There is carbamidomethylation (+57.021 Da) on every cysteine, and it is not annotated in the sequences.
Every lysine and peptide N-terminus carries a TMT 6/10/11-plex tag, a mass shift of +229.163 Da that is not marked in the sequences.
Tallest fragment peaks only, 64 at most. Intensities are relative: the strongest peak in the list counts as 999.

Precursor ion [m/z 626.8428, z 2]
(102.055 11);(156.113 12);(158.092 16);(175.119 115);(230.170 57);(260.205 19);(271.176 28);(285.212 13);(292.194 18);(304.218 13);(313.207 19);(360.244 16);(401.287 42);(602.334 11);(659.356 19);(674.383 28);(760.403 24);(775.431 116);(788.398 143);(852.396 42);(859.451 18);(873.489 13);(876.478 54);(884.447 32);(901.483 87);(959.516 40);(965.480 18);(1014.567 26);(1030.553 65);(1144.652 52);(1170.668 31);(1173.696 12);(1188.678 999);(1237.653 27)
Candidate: M[Oxidation]TTSGEIIR
Match probability: 99%
Next best: none
Cleavages seen: 6 of 8 | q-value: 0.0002 | Observed mass: 1251.671 Da
Fragment assignments:
Imm-E 102.055
y1-NH3 158.092
y1 175.119
tag ion 230.170
y2-NH3 271.176
y3 401.287
b4-CH4SO 602.334
b5-CH4SO 659.356
y6 674.383
y7 775.431
b6-CH4SO 788.398
b6 852.396
y8-NH3 859.451
y8 876.478
b7-CH4SO 901.483
b7 965.480
b8-CH4SO 1014.567

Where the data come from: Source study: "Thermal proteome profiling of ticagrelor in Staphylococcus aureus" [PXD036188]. Organism(s): Staphylococcus aureus. Sample conditions: tmt mix: ticagrelor doses and temperatures (2D thermal proteome profiling). Digestion: trypsin. Acquisition instrument: Q Exactive.